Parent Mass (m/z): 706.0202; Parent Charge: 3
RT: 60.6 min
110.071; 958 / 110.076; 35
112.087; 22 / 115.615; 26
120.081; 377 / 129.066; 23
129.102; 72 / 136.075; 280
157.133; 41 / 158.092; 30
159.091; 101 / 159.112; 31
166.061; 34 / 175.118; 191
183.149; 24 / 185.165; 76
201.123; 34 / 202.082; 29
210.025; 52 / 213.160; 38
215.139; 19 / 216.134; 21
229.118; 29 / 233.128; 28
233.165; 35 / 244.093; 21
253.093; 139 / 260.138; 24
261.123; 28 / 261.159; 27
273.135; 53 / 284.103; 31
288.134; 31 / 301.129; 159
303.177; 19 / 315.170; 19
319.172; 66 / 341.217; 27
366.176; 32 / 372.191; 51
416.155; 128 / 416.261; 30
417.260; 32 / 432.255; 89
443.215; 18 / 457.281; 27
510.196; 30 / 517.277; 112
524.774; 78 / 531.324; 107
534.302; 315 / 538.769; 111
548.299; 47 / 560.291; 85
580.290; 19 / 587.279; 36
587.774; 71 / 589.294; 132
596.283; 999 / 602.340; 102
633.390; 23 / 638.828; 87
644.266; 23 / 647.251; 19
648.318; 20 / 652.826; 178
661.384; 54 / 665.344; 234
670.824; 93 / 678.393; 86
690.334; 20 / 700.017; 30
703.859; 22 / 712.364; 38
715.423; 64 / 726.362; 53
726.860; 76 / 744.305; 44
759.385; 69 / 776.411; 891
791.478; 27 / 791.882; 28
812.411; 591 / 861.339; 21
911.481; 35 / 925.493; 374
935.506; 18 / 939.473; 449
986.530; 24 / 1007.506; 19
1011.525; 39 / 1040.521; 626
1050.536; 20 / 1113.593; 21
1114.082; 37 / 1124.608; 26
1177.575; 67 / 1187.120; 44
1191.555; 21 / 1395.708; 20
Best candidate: RLFMLDYHDIFMPYVR
Assignment confidence: 99%
Could also be: -
Modifications: none
Matched intensity: 79%
Measured neutral mass: 2115.039 Da
Fragment ions: 110.071 (H immonium) | 112.087 (R-NH3 immonium) | 120.081 (F immonium) | 136.075 (Y immonium) | 158.092 (y1-NH3) | 175.118 (y1) | 201.123 (int LD-CO) | 229.118 (int LD) | 233.128 (int PY-CO) | 233.165 (int LF-CO) | 253.093 (int HD) | 261.123 (int PY) | 261.159 (int LF) | 273.135 (int YH-CO) | 301.129 (int YH) | 366.176 (int HDI) | 416.155 (int DYH) | 417.260 (b3) | 517.277 (y4-NH3) | 534.302 (y4) | 538.769 (b8²⁺) | 548.299 (b4) | 580.290 (y9-H2O²⁺) | 587.279 (b9-H2O²⁺) | 587.774 (b9-NH3²⁺) | 589.294 (y9²⁺) | 596.283 (b9²⁺) | 633.390 (a5) | 648.318 (y5-NH3) | 652.826 (b10²⁺) | 661.384 (b5) | 665.344 (y5) | 670.824 (y10²⁺) | 700.017 (precursor-H2O³⁺) | 726.362 (b11²⁺) | 726.860 (b11²⁺ 13C) | 759.385 (b6-NH3) | 776.411 (b6) | 791.882 (b12²⁺) | 812.411 (y6) | 911.481 (a7) | 925.493 (y7) | 939.473 (b7) | 1040.521 (y8) | 1177.575 (y9) | 1191.555 (b9)

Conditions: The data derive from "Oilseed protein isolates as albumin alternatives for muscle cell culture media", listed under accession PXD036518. Digest: trypsin. Fragment spectra were generated by HCD and measured on Orbitrap Exploris 480.